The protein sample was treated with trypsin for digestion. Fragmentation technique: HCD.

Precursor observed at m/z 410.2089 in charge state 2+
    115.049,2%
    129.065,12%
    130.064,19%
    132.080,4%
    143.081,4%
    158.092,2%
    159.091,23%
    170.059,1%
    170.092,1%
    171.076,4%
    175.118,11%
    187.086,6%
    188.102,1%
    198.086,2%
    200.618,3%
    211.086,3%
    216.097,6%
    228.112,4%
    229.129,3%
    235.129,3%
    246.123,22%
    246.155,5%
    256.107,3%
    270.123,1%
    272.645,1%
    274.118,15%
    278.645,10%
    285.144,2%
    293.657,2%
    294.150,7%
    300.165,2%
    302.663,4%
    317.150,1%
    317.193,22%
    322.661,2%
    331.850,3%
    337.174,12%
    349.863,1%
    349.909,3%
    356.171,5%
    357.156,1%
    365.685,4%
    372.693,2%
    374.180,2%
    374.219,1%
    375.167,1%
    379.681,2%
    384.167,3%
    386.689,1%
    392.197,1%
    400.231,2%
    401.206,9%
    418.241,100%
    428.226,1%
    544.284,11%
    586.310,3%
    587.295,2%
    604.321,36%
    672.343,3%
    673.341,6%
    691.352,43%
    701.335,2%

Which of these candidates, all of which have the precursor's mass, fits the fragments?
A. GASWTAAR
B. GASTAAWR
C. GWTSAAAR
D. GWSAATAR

Option A.

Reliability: firm, 99%
Assigned peaks:
* 129.065 = b2
* 143.081 = int(AA)
* 158.092 = y1-NH3
* 159.091 = imm W
* 175.118 = y1
* 188.102 = a3
* 198.086 = b3-H2O
* 200.618 = y4-H2O++
* 216.097 = b3
* 229.129 = y2-NH3
* 246.123 = int(SW-CO)
* 246.155 = y2
* 256.107 = int(SW-H2O)
* 274.118 = int(SW)
* 293.657 = y5-H2O++
* 294.150 = y5-NH3++
* 300.165 = y3-NH3
* 302.663 = y5++
* 317.193 = y3
* 337.174 = y6-H2O++
* 357.156 = int(SWT-H2O)
* 372.693 = y7-H2O++
* 375.167 = int(SWT)
* 384.167 = b4-H2O
* 400.231 = y4-H2O
* 401.206 = precursor-H2O++
* 418.241 = y4
* 586.310 = y5-H2O
* 587.295 = y5-NH3
* 604.321 = y5
* 673.341 = y6-H2O
* 691.352 = y6